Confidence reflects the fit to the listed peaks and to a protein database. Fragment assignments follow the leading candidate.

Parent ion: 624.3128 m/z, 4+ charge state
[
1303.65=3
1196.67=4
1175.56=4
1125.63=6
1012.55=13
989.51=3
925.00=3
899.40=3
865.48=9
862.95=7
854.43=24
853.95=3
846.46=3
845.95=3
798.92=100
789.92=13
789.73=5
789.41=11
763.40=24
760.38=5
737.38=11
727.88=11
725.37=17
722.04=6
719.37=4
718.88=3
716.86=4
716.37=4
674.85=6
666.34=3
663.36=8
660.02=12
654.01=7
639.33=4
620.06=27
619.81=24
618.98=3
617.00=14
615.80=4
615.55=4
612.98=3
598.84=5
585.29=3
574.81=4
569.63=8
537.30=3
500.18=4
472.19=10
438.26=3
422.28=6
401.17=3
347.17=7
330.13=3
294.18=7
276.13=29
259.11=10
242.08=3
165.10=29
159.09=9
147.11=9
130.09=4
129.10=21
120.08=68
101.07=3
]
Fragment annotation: 147.11 = y1 +K | 438.26 = y7++ | 574.81 = y10++ +SGE | 639.33 = y11++ +E | 674.85 = y12++ +A | 725.37 = y13++ +T | 789.41 = y14++ +K | 925.00 = y17++ +SAL | 617.00 = y17+++ | 989.51 = y18++ +E | 660.02 = y18+++ | 722.04 = y19+++ +W | 760.38 = y20+++ +D | 129.10 = y1-H2O | 130.09 = y1-NH3 | 666.34 = y12-NH3++ | 716.37 = y13-H2O++ | 716.86 = y13-NH3++ | 500.18 = b4-NH3 | 899.40 = b8-H2O | 101.07 = a1 | 619.81 = precursor-H2O++++ | 620.06 = precursor-NH3++++ | 159.09 = imm. W | 789.92 = y14++ iso1
ID: QSDWESALKTAESGEKRAELMK
Est. probability: 99%
Competing matches: n/a
Modifications: none | Monoisotopic mass: 2493.2170 Da | Precursor mass error: +2.1 ppm | Bond coverage: 11 of 21 | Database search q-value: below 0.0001 | Protein: Thioredoxin domain-containing protein (Amuc_1635, B2UM11) | Protein positions: 36-57 | Species: Akkermansia muciniphila | Order taken from the database: Q1-S2, S6-L8, S13-E15, K16-M21
Probably co-isolated: FQAAEEALFKAEDKFK (3+, m/z 624.66): 276.13 = b2 | 294.18 = y2 | 347.17 = b3 | 422.28 = y3 | 537.30 = y4 | 737.38 = y6 | 865.48 = y7 | 1012.55 = y8 | 1125.63 = y9 | 1196.67 = y10

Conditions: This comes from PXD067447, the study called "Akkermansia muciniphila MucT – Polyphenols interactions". The sample was prepared from Akkermansia muciniphila ATCC BAA-835. Conditions of this sample: strain: MucT (ATCC BAA-835); material: cells; medium: basal medium; treatment: vehicle control; time: 12 h. The peptides come from proteins digested with trypsin. Recorded with HCD fragmentation (instrument: Orbitrap Exploris 480).